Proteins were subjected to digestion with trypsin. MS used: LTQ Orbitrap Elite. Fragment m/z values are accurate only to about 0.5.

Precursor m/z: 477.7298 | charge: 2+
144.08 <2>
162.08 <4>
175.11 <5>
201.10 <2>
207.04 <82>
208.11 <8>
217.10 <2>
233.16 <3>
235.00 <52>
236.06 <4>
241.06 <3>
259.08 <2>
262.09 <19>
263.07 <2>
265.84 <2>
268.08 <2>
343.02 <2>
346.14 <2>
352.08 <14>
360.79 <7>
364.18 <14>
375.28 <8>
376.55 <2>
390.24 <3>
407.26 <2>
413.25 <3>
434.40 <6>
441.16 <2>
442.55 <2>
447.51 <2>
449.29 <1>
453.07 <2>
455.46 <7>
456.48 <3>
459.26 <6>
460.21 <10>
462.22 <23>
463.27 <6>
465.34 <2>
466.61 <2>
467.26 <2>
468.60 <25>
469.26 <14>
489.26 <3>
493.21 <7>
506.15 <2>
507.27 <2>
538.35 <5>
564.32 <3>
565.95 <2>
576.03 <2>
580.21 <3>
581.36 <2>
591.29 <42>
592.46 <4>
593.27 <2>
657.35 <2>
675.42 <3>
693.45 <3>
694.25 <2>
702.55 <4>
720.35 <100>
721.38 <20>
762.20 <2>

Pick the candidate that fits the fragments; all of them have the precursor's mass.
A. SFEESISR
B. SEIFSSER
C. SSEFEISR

Candidate A: SFEESISR. How many b and y ions match? 13 for A, 4 for B and 7 for C.

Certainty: very high
Labelled peaks:
  175.11 y1 +R
  262.09 y2 +S
  375.28 y3 +I
  462.22 y4 +S
  591.29 y5 +E
  720.35 y6 +E
  235.00 b2 +SF
  364.18 b3 +E
  493.21 b4 +E
  580.21 b5 +S
  693.45 b6 +I
  207.04 a2
  468.60 precursor-H2O 2+
  463.27 y4 isotope
  592.46 y5 isotope
  721.38 y6 isotope